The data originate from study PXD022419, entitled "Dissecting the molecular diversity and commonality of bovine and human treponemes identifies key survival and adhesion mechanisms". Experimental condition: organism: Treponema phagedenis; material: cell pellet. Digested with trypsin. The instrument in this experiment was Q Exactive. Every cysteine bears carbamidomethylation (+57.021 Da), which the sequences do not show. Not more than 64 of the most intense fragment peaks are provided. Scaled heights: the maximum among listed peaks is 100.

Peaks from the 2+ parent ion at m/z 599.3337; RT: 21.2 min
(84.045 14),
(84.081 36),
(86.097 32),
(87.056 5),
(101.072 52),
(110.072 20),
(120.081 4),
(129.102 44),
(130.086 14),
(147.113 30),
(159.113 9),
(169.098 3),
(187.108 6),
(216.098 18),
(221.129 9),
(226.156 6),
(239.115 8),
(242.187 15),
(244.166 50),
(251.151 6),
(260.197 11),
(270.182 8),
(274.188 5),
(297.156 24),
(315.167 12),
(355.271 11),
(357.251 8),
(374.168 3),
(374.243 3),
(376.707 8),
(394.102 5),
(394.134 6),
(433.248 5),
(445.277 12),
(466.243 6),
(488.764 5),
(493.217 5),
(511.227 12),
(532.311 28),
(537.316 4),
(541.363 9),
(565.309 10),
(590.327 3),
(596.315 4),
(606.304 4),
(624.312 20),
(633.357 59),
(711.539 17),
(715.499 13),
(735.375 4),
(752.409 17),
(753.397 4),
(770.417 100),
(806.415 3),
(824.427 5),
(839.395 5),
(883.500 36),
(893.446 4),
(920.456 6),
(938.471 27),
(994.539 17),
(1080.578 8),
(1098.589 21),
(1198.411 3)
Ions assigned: [(147.113, "y1 +K"), (260.197, "y2 +L"), (374.243, "y3 +N"), (445.277, "y4 +A"), (532.311, "y5 +S"), (633.357, "y6 +T"), (770.417, "y7 +H"), (883.500, "y8 +I"), (1098.589, "y10 +SQ"), (187.108, "b2 +VS"), (315.167, "b3 +Q"), (565.309, "b5 +IH"), (753.397, "b7 +TS"), (824.427, "b8 +A"), (938.471, "b9 +N"), (129.102, "y1-H2O"), (130.086, "y1-NH3"), (242.187, "y2-H2O"), (752.409, "y7-H2O"), (376.707, "y7-H2O²⁺"), (433.248, "y8-H2O²⁺"), (994.539, "y9-NH3"), (1080.578, "y10-H2O"), (169.098, "b2-H2O"), (297.156, "b3-H2O"), (735.375, "b7-H2O"), (806.415, "b8-H2O"), (920.456, "b9-H2O"), (159.113, "a2"), (537.316, "a5"), (590.327, "precursor-H2O²⁺"), (216.098, "int SQ"), (239.115, "int HT"), (251.151, "int IH"), (374.168, "int TSAN"), (466.243, "int SQIH"), (84.045, "Q-NH3 immonium"), (84.081, "K-NH3 immonium"), (86.097, "L/I immonium"), (87.056, "N immonium"), (101.072, "Q immonium"), (110.072, "H immonium")]
Top candidate: VSQIHTSANLK
Chance of being right: 99%
Also possible: nothing close
Modified residues: none; Monoisotopic mass: 1196.6513 Da; Mass error: +1.3 ppm; Share of listed intensity explained: 78%; Measured neutral mass: 1196.653 Da